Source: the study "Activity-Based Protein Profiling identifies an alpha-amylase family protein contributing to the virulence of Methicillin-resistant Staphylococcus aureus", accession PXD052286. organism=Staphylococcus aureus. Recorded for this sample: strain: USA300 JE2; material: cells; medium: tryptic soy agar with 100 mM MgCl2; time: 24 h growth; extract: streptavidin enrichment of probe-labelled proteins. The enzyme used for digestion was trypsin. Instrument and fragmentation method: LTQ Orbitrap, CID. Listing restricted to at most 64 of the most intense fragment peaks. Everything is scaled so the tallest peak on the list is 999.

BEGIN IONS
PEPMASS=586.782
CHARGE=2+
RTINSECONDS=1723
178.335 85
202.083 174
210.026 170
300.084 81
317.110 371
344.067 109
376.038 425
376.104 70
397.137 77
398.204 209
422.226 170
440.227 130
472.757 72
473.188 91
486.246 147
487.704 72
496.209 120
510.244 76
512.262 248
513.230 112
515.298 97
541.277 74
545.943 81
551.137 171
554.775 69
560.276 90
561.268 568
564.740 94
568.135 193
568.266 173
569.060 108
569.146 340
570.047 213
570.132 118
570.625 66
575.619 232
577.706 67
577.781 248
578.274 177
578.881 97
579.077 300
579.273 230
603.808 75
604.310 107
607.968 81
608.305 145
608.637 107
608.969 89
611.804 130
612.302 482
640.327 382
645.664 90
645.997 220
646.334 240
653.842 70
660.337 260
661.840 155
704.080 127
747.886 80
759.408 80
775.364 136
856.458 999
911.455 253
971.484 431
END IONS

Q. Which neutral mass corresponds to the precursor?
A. Neutral mass = 2 × (m/z − 1.00728) = 1171.549 Da.

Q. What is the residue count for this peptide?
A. 10 residues long.

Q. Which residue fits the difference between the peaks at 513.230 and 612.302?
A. Gap of 99.072 observed, consistent with residue mass 99.068 for valine (V).

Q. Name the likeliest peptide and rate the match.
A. SNDPVVYLEH
Estimated confidence: 0.99
Other candidates: none found

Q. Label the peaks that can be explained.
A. 398.204 = y3+; 561.268 = y4+; 660.337 = y5+; 759.408 = y6+; 856.458 = y7+; 971.484 = y8+; 486.246 = y8++; 202.083 = b2+; 317.110 = b3+; 513.230 = b5+; 612.302 = b6+; 775.364 = b7+; 300.084 = b3-NH3+; 397.137 = b4-NH3+; 496.209 = b5-NH3+; 577.781 = precursor-H2O++; 578.274 = precursor-NH3++